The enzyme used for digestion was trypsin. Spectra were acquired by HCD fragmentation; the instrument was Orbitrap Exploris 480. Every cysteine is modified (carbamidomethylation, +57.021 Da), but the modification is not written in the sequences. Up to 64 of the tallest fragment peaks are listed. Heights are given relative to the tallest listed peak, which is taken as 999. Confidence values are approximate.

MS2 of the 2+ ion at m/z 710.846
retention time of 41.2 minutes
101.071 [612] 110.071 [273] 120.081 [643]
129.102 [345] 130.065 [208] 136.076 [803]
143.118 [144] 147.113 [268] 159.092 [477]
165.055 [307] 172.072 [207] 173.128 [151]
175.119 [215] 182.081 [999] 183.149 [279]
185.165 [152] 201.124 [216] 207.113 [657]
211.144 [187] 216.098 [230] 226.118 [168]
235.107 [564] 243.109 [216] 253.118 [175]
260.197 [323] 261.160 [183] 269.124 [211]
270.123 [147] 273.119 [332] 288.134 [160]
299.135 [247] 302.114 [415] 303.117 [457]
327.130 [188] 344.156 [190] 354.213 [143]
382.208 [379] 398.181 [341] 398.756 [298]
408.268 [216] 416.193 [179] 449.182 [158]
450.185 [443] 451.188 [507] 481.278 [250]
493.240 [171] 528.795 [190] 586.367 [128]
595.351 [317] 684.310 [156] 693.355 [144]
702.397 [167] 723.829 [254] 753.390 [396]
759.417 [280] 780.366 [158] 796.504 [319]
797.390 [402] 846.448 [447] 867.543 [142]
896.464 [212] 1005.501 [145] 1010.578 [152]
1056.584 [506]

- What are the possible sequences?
  WTQPGNIVTNGAY
Confidence: 99%

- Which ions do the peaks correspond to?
  101.07 (imm(Q)); 136.08 (imm(Y)); 159.09 (imm(W)); 182.08 (y1); 235.11 (y2-H2O); 243.11 (int. NGA); 253.12 (y2); 269.12 (int. PGN); 270.12 (b2-H2O); 273.12 (int. TNG); 288.13 (b2); 344.16 (int. TNGA); 382.21 (int. PGNI); 398.18 (b3-H2O); 416.19 (b3); 481.28 (int. PGNIV); 684.31 (b6); 780.37 (b7-NH3); 797.39 (b7); 896.46 (b8); 1005.50 (y10)

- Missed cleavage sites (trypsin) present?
  No site was missed.

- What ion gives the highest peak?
  m/z 182.081 is identified as y1, representing the last residue (Y), charge 1+.